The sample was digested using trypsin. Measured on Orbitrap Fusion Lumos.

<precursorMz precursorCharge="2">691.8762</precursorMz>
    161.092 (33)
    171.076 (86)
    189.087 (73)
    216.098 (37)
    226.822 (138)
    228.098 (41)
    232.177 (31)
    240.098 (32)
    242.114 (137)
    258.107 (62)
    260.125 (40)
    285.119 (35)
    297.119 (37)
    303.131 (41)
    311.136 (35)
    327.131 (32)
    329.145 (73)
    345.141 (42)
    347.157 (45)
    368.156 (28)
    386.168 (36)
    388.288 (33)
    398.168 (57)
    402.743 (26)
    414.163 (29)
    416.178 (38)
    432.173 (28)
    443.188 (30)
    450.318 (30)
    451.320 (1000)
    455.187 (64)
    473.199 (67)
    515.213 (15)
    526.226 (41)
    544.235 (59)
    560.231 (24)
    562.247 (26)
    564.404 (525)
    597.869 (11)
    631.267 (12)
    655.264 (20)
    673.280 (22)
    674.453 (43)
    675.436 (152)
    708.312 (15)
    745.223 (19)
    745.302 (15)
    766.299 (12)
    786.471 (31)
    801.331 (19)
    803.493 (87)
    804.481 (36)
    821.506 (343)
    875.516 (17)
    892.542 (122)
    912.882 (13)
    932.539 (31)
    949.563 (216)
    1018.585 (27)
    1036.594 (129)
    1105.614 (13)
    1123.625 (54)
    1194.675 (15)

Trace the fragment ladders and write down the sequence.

The precursor m/z of 691.8762 at charge 2+ translates to a neutral mass of 1381.738 Da.

From the C-terminus, the y series, with water plus one proton (19.018) as its origin:
y1 451.320: +432.302 = K(+304.21)
y2 564.404: +113.084 = L/I
y4 821.506: +257.102 = a gap that fits A + W, or C(+57.02) + P, or E + Q (order open)
y5 892.542: +71.036 = A
y6 949.563: +57.021 = G
y7 1036.594: +87.031 = S
y8 1123.625: +87.031 = S
y9 1194.675: +71.050 = A
Whole peptide (MH+) minus the last y ion: 188.07 = a gap that fits G + M, or S + T (order open)

b-ion ladder, read starting at the N-terminus, from a single proton (1.007):
b2 189.087: +188.080 = a gap that fits G + M, or S + T (order open)
b3 260.125: +71.038 = A
b4 347.157: +87.032 = S
b 562.247: +215.090 = a gap that fits N + T, or Q + S (order open)

Reading, N- to C-terminus: [188.080 Da]ASSGA[257.102 Da]LK[TMTpro] (unresolved stretches are given as masses). Mass does not tell L from I, so L stands for either.

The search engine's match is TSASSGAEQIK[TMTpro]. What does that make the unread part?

188.080 Da is TS, whose residues add up to 188.080.
257.102 Da is EQ, whose residues add up to 257.101.
Peptide mass: 1381.737 Da (calculated).

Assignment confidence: very high, 99%
Fragment ions: a2 = 161.092 | b2-H2O = 171.076 | b2 = 189.087 | int SGA = 216.098 | int EQ-H2O = 240.098 | b3-H2O = 242.114 | int EQ = 258.107 | b3 = 260.125 | int ASSG = 303.131 | b4-H2O = 329.145 | int SGAE = 345.141 | b4 = 347.157 | int GAEQ = 386.168 | b5-H2O = 416.178 | y1 = 451.320 | b6-H2O = 473.199 | b7-H2O = 544.235 | b7 = 562.247 | y2 = 564.404 | b8-H2O = 673.280 | y3-H2O = 674.453 | y3-NH3 = 675.436 | b9-H2O = 801.331 | y4-H2O = 803.493 | y4-NH3 = 804.481 | y4 = 821.506 | y5-NH3 = 875.516 | y5 = 892.542 | y6-NH3 = 932.539 | y6 = 949.563 | y7-H2O = 1018.585 | y7 = 1036.594 | y8-H2O = 1105.614 | y8 = 1123.625 | y9 = 1194.675